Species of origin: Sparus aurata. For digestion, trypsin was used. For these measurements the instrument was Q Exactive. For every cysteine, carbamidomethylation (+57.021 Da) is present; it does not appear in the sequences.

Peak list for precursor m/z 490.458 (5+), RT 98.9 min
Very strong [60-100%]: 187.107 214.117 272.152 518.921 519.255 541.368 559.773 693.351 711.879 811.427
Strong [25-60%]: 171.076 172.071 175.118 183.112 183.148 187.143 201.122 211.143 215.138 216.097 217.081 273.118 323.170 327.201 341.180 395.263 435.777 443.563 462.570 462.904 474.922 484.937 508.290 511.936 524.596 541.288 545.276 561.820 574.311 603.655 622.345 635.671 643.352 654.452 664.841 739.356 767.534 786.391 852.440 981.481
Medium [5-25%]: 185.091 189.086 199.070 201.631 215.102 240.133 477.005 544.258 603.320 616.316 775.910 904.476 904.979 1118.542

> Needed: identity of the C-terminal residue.
R, arginine.

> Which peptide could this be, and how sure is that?
LTDVDPSVAQHYHDILLEARR (very strong, 99%)

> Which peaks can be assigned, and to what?
y1 175.118
y3++ 201.631
y7++ 435.777
y9++ 561.820
y10++ 643.352
y11++ 711.879
y11+++ 474.922
y12++ 775.910
y13++ 811.427
y13+++ 541.288
y14+++ 574.311
y15++ 904.476
y15+++ 603.320
y16+++ 635.671
b2 215.138
b5 544.258
y14-NH3++ 852.440
a2 187.143
y15+++ 13C 603.655
y15++ 13C 904.979
Probably mixed in: TNGIWGPIHELGHNQQR (4+), giving b2 216.097, b3 273.118, y4 545.276, y6 739.356, y8 981.481, y9 1118.542